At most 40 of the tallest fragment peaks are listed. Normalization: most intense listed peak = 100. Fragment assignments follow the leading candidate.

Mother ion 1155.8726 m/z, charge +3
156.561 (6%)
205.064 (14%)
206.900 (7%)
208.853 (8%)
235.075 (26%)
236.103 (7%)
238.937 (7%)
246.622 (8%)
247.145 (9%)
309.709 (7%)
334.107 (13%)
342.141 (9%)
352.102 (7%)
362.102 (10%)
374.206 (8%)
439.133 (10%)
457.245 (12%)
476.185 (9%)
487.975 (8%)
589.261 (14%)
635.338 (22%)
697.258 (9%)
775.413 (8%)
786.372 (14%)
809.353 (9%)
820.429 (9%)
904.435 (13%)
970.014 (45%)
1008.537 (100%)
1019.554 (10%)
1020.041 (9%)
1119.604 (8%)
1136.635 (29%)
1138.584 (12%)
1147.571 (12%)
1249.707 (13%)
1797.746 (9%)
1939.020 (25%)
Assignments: y9+ at 1008.537 | y17++ at 970.014 | y10+ at 1136.635 | b2+ at 235.075 | y17+ at 1939.020 | y6+ at 635.338 | int(M(ox)G) at 205.064 | int(PTEFN) at 589.261 | int(M(ox)GE) at 334.107 | y11+ at 1249.707 | b4+ at 439.133 | y18++ at 1019.554 | int(PYI) at 374.206 | y10-NH3+ at 1119.604 | int(M(ox)M(ox)G) at 352.102
Best candidate: SM(ox)M(ox)GESDADINSSAVPTEFNTLKPYITTNTAK
Certainty: strong
Elemental formula: C146H233N37O56S2; Calculated monoisotopic mass: 3464.5963 Da; Precursor mass error: -0.1 ppm; Bonds covered: 8 of 31; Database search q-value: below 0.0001; Protein's organism: Flavobacterium johnsoniae; Measured neutral mass: 3464.596 Da

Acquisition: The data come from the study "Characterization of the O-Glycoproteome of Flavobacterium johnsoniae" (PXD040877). The sample under study is from Flavobacterium johnsoniae UW101. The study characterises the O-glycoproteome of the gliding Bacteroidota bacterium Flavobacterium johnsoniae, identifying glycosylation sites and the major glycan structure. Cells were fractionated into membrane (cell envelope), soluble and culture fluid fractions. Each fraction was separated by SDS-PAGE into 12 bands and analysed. Sample conditions: strain: UW101; extract: SDS-PAGE gel bands, trypsin digest. The digest was prepared with trypsin. Note that the instrument was Orbitrap Fusion Lumos.